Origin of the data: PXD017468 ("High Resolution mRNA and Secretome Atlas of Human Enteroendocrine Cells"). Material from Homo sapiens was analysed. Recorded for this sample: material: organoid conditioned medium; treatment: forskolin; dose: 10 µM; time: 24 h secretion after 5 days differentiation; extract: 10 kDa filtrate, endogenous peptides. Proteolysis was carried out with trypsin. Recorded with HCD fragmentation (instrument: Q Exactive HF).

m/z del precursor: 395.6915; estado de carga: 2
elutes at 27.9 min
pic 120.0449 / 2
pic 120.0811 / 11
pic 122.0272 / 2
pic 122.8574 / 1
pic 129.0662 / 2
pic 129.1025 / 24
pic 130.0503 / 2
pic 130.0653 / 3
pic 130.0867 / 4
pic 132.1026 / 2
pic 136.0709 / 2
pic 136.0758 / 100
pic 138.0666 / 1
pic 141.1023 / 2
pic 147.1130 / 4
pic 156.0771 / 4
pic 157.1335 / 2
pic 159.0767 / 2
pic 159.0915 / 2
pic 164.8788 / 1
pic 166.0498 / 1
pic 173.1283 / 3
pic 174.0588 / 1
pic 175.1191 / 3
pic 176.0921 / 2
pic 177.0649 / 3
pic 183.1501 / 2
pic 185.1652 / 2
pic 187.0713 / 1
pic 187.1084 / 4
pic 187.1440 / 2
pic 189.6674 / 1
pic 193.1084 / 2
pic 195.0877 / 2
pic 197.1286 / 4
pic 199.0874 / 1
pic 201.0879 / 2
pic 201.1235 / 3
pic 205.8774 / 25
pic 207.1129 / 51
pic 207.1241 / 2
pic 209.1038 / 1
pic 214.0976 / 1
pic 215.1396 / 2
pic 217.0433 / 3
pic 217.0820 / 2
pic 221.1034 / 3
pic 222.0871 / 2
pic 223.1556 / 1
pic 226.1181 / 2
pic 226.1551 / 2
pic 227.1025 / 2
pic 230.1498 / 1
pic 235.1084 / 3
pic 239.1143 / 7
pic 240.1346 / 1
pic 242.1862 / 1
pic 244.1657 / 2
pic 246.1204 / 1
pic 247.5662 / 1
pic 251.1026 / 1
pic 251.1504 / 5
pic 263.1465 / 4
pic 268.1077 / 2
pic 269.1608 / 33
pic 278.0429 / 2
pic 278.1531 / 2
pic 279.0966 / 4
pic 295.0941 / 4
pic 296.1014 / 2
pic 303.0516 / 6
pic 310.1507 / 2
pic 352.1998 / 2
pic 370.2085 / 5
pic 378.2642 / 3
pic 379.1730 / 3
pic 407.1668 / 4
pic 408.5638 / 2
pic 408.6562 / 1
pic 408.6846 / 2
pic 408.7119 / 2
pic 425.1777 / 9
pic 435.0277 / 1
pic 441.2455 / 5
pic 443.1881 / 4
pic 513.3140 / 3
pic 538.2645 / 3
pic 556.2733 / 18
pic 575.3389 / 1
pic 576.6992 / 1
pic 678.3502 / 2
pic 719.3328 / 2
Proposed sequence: AYDATHL (99%)
Modifications: none
Mass error: +3.4 ppm
Intensity explained: 55%
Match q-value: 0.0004
Taxon: Homo sapiens
Observed mass: 789.368 Da
Termini: one end was not made by the enzyme
Stretches of unproven order: none
Annotated peaks: 132.1026 -> y1, 136.0758 -> imm. Y, 159.0767 -> int DA-CO, 187.0713 -> int DA, 207.1129 -> a2, 221.1034 -> int TH-H2O, 235.1084 -> b2, 239.1143 -> int TH, 251.1026 -> int YD-CO, 251.1504 -> y2-H2O, 269.1608 -> y2, 279.0966 -> int YD, 310.1507 -> int ATH, 352.1998 -> y3-H2O, 370.2085 -> y3, 425.1777 -> int DATH, 441.2455 -> y4, 538.2645 -> y5-H2O, 556.2733 -> y5, 719.3328 -> y6